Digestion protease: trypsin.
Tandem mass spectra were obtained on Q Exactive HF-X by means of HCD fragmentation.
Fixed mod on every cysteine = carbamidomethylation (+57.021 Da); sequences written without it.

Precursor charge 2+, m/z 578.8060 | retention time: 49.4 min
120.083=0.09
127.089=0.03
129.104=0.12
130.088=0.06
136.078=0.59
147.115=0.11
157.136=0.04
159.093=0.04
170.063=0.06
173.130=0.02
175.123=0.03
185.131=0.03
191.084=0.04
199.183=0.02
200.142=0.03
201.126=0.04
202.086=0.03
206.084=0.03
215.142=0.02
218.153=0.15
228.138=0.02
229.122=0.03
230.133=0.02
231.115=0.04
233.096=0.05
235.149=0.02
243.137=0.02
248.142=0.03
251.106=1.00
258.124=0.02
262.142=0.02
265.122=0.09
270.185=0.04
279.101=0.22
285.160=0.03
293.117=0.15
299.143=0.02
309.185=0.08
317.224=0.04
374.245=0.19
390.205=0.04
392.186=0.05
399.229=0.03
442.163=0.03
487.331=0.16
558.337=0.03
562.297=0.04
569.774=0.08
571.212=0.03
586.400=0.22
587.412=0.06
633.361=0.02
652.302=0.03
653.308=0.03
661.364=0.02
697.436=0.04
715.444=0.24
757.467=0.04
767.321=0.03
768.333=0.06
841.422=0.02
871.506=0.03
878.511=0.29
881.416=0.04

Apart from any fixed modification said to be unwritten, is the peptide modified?
No modifications to list.

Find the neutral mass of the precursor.
(m/z − 1.00728) × 2 = 1155.597 Da.

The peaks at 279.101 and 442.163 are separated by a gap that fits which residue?
Measured gap 163.062 versus residue mass 163.063: a match to tyrosine (Y).

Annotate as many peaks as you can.
129.104 y1-H2O, 130.088 y1-NH3, 136.078 imm Y, 147.115 y1, 200.142 y2-H2O, 201.126 y2-NH3, 218.153 y2, 228.138 int GVA, 229.122 int EV, 251.106 a2, 265.122 int YE-CO, 270.185 int VLG, 279.101 b2, 293.117 int YE, 317.224 y3, 374.245 y4, 392.186 int YEV, 399.229 int EVLG, 442.163 b3, 487.331 y5, 571.212 b4, 586.400 y6, 697.436 y7-H2O, 715.444 y7, 878.511 y8

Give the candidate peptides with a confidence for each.
DYYEVLGVAK (almost certain)

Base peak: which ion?
The peak at m/z 251.106 comes from a2, that is, the first 2 residues (DY), charge 1+, minus CO.

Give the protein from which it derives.
Chaperone protein DnaJ (dnaJ, A0A2R7ZZS2, Carnobacterium divergens), residues 5 to 14.

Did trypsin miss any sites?
Missed sites: 0.